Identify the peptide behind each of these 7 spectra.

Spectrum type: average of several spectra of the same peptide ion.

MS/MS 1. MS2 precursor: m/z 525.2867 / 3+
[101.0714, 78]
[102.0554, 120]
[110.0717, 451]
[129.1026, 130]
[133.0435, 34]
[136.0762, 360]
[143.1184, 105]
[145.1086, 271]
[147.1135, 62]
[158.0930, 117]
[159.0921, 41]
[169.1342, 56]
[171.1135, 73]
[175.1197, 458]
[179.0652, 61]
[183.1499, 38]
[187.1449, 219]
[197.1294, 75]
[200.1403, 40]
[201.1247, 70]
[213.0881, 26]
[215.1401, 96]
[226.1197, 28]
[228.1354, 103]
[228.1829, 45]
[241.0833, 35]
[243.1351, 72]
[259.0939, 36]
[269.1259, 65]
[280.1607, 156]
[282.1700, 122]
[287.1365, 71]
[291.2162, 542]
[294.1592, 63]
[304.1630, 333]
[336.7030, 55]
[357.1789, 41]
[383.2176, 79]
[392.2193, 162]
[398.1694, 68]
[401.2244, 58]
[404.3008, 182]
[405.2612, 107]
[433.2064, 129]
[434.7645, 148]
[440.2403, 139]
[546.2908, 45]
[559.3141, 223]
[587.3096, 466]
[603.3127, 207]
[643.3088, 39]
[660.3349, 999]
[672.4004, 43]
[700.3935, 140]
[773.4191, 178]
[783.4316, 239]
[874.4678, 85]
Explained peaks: 175.1197 [y1 +R] | 304.1630 [y2 +E] | 433.2064 [y3 +E] | 546.2908 [y4 +I] | 603.3127 [y5 +G] | 660.3349 [y6 +G] | 773.4191 [y7 +I] | 874.4678 [y8 +T] | 282.1700 [b1 +(itraq4)-H] | 383.2176 [b2 +T] | 440.2403 [b3 +G] | 587.3096 [b4 +F] | 294.1592 [b4(2+)] | 700.3935 [b5 +L] | 401.2244 [b6(2+) +T] | 158.0930 [y1-17] | 287.1365 [y2-17] | 643.3088 [y6-17] | 783.4316 [b6-18] | 392.2193 [b6-18(2+)] | 559.3141 [a4] | 672.4004 [a5] | 143.1184 [int. IG-28] | 171.1135 [int. IG] | 187.1449 [int. LT-28] | 197.1294 [int. LT-18] | 215.1401 [int. LT] | 228.1354 [int. IGG] | 241.0833 [int. EE-18] | 243.1351 [int. IE] | 259.0939 [int. EE] | 357.1789 [int. GGIE] | 102.0554 [imm(E)] | 110.0717 [imm(H)] | 145.1086 [intact tag]
Top hit: (itraq4)-HTGFLTIGGIEER (0.99)
Modified residues: an iTRAQ 4-plex tag on the N-terminus
Calculated monoisotopic mass: 1572.8382 Da
Protein's organism: Plasmodium falciparum
Order taken from the database: none

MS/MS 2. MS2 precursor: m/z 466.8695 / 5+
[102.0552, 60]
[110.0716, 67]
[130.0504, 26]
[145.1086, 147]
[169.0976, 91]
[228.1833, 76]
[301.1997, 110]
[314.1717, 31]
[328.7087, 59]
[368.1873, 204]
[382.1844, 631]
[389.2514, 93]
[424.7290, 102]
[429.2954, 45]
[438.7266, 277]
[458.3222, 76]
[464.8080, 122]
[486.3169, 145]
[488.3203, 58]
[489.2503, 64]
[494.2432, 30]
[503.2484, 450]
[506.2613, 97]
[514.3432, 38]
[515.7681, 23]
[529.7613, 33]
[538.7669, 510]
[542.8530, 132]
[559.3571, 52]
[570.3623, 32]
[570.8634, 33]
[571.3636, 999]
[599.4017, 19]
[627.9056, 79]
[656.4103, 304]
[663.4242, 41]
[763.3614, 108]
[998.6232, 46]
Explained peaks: 389.2514 [y3 +LTR] | 488.3203 [y4 +V] | 559.3571 [y5 +A] | 656.4103 [y6 +P] | 328.7087 [y6(2+)] | 464.8080 [y7(2+) +K(itraq4)] | 514.3432 [y8(2+) +V] | 542.8530 [y9(2+) +G] | 571.3636 [y10(2+) +G] | 627.9056 [y11(2+) +L] | 663.4242 [y12(2+) +A] | 506.2613 [b3 +(itraq4)-HSH] | 763.3614 [b6 +AGE] | 382.1844 [b6(2+)] | 438.7266 [b7(2+) +L] | 503.2484 [b8(2+) +E] | 538.7669 [b9(2+) +A] | 494.2432 [b8-18(2+)] | 529.7613 [b9-18(2+)] | 169.0976 [int. PA] | 314.1717 [int. LEA] | 429.2954 [int. GVK(itraq4)] | 486.3169 [int. GGVK(itraq4)] | 102.0552 [imm(E)] | 110.0716 [imm(H)] | 145.1086 [intact tag]
Top hit: (itraq4)-HSHAGELEALGGVK(itraq4)PAVLTR (0.99)
Modified residues: an iTRAQ 4-plex tag on the N-terminus and an iTRAQ 4-plex tag on K14
Calculated monoisotopic mass: 2329.3110 Da
Order taken from the database: H1-H3, A4-E6, L18-R20

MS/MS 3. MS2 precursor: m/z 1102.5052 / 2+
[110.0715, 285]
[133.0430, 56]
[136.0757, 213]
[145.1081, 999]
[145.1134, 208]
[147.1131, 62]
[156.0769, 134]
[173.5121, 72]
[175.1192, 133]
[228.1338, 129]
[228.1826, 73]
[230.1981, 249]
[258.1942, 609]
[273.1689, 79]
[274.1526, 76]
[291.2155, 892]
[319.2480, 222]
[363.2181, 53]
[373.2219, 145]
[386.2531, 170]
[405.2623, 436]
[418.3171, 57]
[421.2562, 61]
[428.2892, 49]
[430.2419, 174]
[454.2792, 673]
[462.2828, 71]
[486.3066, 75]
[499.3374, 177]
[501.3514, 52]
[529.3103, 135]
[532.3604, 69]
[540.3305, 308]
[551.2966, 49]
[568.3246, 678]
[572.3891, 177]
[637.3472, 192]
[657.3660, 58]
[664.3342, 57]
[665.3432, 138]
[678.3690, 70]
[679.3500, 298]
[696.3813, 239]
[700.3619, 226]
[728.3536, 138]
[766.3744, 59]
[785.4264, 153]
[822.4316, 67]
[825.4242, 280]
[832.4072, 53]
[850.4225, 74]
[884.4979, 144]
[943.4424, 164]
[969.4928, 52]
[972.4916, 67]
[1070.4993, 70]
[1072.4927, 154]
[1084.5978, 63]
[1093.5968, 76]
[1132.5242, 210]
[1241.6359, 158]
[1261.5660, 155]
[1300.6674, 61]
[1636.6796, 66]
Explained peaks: 291.2155 [y1 +K(itraq4)] | 454.2792 [y2 +Y] | 696.3813 [y4 +QN] | 825.4242 [y5 +E] | 972.4916 [y6 +F] | 1132.5242 [y7 +C(cam)] | 1261.5660 [y8 +E] | 258.1942 [b1 +(itraq4)-I] | 405.2623 [b2 +F] | 568.3246 [b3 +Y] | 728.3536 [b4 +C(cam)] | 943.4424 [b6 +SQ] | 1072.4927 [b7 +E] | 1636.6796 [b11] | 551.2966 [y3-17] | 678.3690 [y4-18] | 679.3500 [y4-17] | 230.1981 [a1] | 540.3305 [a3] | 700.3619 [a4] | 133.0430 [imm(C(cam))] | 136.0757 [imm(Y)] | 145.1081 [intact tag]
Top hit: (itraq4)-IFYC(cam)SQEC(cam)FEQNYK(itraq4) (0.99)
Modified residues: an iTRAQ 4-plex tag on the N-terminus, carbamidomethylation on C4, carbamidomethylation on C8 and an iTRAQ 4-plex tag on K14
Calculated monoisotopic mass: 2202.9958 Da
Order taken from the database: S5-Q6

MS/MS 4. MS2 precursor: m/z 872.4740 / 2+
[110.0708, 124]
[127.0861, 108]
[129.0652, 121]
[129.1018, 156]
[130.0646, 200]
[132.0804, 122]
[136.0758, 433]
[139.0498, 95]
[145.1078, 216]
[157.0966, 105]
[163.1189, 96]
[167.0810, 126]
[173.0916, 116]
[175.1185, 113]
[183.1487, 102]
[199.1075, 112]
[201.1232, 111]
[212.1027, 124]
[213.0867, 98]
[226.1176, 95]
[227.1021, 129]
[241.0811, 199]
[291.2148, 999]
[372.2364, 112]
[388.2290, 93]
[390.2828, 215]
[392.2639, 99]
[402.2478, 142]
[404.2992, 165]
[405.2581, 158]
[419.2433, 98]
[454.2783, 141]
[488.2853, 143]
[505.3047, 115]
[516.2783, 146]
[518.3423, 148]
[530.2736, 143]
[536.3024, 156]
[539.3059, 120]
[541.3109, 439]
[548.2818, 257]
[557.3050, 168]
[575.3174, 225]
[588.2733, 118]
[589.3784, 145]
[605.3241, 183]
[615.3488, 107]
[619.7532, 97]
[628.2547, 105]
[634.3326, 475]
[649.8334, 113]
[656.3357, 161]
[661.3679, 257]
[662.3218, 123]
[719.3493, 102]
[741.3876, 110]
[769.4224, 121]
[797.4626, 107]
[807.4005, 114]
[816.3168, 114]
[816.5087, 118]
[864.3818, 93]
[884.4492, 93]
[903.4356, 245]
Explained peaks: 291.2148 [y1 +K(itraq4)] | 454.2783 [y2 +Y] | 541.3109 [y3 +S] | 656.3357 [y4 +D] | 769.4224 [y5 +I] | 884.4492 [y6 +D] | 372.2364 [b2 +(itraq4)-IN] | 634.3326 [b4 +FD] | 136.0758 [imm(Y)] | 145.1078 [intact tag]
Top hit: (itraq4)-INFDLIDIDSYK(itraq4) (0.99)
Modified residues: an iTRAQ 4-plex tag on the N-terminus and an iTRAQ 4-plex tag on K12
Calculated monoisotopic mass: 1742.9334 Da
Order taken from the database: I1-N2, F3-D4

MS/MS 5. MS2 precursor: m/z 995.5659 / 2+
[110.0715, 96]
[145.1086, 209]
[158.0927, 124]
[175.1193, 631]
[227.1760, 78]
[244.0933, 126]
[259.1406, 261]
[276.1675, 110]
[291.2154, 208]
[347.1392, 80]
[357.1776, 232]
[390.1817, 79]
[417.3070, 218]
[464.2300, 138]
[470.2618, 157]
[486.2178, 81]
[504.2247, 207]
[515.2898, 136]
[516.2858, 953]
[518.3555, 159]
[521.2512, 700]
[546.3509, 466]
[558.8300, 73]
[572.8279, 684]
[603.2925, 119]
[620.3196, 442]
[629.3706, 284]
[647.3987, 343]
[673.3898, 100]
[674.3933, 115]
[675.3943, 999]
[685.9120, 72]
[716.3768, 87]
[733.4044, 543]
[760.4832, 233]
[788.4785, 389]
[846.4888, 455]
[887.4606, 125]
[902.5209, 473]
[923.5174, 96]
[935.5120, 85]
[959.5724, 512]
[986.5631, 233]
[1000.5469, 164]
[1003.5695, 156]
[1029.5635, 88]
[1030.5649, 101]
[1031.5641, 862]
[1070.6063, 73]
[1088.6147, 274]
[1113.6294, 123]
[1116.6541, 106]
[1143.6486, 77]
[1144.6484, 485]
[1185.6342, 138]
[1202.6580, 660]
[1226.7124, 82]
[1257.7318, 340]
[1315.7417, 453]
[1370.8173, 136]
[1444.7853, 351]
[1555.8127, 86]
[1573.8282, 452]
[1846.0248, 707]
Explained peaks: 175.1193 [y1 +R] | 276.1675 [y2 +T] | 464.2300 [y4 +GM] | 521.2512 [y5 +G] | 620.3196 [y6 +V] | 733.4044 [y7 +L] | 846.4888 [y8 +I] | 959.5724 [y9 +I] | 1088.6147 [y10 +E] | 1202.6580 [y11 +N] | 1315.7417 [y12 +I] | 1444.7853 [y13 +E] | 1573.8282 [y14 +E] | 417.3070 [b1 +(itraq4)-K(itraq4)] | 546.3509 [b2 +E] | 675.3943 [b3 +E] | 788.4785 [b4 +I] | 902.5209 [b5 +N] | 1031.5641 [b6 +E] | 1144.6484 [b7 +I] | 572.8279 [b7(2+)] | 1257.7318 [b8 +I] | 629.3706 [b8(2+)] | 1370.8173 [b9 +L] | 685.9120 [b9(2+)] | 158.0927 [y1-17] | 259.1406 [y2-17] | 390.1817 [y3-17] | 504.2247 [y5-17] | 603.2925 [y6-17] | 716.3768 [y7-17] | 1070.6063 [y10-18] | 1185.6342 [y11-17] | 1555.8127 [y14-18] | 518.3555 [a2] | 647.3987 [a3] | 760.4832 [a4] | 1003.5695 [a6] | 1116.6541 [a7] | 986.5631 [prec-18(2+)] | 227.1760 [int. II] | 244.0933 [int. NE] | 347.1392 [int. GGMT] | 357.1776 [int. EIN] | 470.2618 [int. INEI] | 486.2178 [int. EEIN] | 145.1086 [intact tag]
Top hit: (itraq4)-K(itraq4)EEINEIILVGGMTR (0.99)
Modified residues: an iTRAQ 4-plex tag on the N-terminus and an iTRAQ 4-plex tag on K1
Calculated monoisotopic mass: 1989.1172 Da
Order taken from the database: G12-M13

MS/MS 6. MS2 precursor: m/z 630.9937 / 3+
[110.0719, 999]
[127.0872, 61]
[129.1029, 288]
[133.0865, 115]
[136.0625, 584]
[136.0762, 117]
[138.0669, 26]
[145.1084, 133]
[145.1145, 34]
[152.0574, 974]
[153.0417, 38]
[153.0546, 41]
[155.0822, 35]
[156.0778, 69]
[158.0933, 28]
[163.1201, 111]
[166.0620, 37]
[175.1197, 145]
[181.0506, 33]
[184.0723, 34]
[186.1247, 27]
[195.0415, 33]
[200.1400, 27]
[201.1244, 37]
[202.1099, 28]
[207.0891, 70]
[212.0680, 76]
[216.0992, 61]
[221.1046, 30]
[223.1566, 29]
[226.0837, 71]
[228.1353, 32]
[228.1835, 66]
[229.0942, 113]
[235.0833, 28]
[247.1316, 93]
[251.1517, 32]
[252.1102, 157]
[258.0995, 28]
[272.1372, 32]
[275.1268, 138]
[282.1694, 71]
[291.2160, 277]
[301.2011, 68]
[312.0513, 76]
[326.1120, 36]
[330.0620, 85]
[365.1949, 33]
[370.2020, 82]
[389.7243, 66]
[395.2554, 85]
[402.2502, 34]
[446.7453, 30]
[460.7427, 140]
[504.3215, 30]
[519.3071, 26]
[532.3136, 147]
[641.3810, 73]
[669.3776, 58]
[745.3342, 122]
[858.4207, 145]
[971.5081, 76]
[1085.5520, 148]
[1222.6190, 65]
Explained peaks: 175.1197 [y1 +R] | 202.1099 [y3(2+) +NN] | 745.3342 [y6 +NNN] | 858.4207 [y7 +I] | 971.5081 [y8 +I] | 1085.5520 [y9 +N] | 1222.6190 [y10 +H] | 282.1694 [b1 +(itraq4)-H] | 395.2554 [b2 +I] | 532.3136 [b3 +H] | 669.3776 [b4 +H] | 460.7427 [b6(2+) +HN] | 158.0933 [y1-17] | 272.1372 [y2-17] | 504.3215 [a3] | 641.3810 [a4] | 365.1949 [int. HNI] | 110.0719 [imm(H)] | 145.1084 [intact tag]
Top hit: (itraq4)-HIHHHNIINNNNNR (0.99)
Modified residues: an iTRAQ 4-plex tag on the N-terminus
Calculated monoisotopic mass: 1889.9591 Da
Order taken from the database: none

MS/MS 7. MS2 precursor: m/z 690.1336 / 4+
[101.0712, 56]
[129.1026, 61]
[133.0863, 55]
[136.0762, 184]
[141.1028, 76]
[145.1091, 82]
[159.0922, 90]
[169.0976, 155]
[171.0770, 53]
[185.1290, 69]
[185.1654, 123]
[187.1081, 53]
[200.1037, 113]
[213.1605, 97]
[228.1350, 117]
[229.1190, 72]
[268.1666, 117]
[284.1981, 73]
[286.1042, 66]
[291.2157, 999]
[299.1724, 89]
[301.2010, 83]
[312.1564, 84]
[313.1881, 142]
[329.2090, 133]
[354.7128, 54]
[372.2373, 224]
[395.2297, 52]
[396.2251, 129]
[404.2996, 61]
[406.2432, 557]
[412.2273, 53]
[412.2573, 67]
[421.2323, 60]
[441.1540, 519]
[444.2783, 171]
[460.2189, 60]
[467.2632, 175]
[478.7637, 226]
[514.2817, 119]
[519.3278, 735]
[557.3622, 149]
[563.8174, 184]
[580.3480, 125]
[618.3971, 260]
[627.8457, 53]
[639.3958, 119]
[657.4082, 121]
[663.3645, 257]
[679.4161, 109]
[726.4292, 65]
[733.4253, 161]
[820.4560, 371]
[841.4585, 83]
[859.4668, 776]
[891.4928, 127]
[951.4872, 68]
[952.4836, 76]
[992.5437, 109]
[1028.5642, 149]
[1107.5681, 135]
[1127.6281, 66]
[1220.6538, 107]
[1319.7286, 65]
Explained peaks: 291.2157 [y1 +K(itraq4)] | 406.2432 [y2 +D] | 519.3278 [y3 +L] | 618.3971 [y4 +V] | 733.4253 [y5 +D] | 820.4560 [y6 +S] | 891.4928 [y7 +A] | 992.5437 [y8 +T] | 1107.5681 [y9 +D] | 1220.6538 [y10 +L] | 1319.7286 [y11 +V] | 301.2010 [b2 +(itraq4)-GV] | 372.2373 [b3 +A] | 657.4082 [b6 +ALT] | 859.4668 [b8 +SD] | 639.3958 [b6-18] | 726.4292 [b7-18] | 841.4585 [b8-18] | 141.1028 [int. PA-28] | 169.0976 [int. PA] | 185.1290 [int. AL] | 185.1654 [int. IV-28] | 200.1037 [int. QA] | 213.1605 [int. IV] | 228.1350 [int. VQ] | 229.1190 [int. LD] | 268.1666 [int. PAV] | 284.1981 [int. AIV] | 299.1724 [int. AVQ] | 313.1881 [int. QAI] | 396.2251 [int. PAVQ] | 412.2573 [int. VQAI] | 467.2632 [int. PAVQA] | 580.3480 [int. PAVQAI] | 101.0712 [imm(Q)] | 145.1091 [intact tag]
Top hit: (itraq4)-GVAALTSDPAVQAIVLDTASDVLDK(itraq4) (0.99)
Modified residues: an iTRAQ 4-plex tag on the N-terminus and an iTRAQ 4-plex tag on K25
Calculated monoisotopic mass: 2756.5051 Da
Order taken from the database: G1-V2, A4-T6, S7-D8, P9-I14

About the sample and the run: The material is from Plasmodium falciparum. For these spectra the fragmentation method was HCD.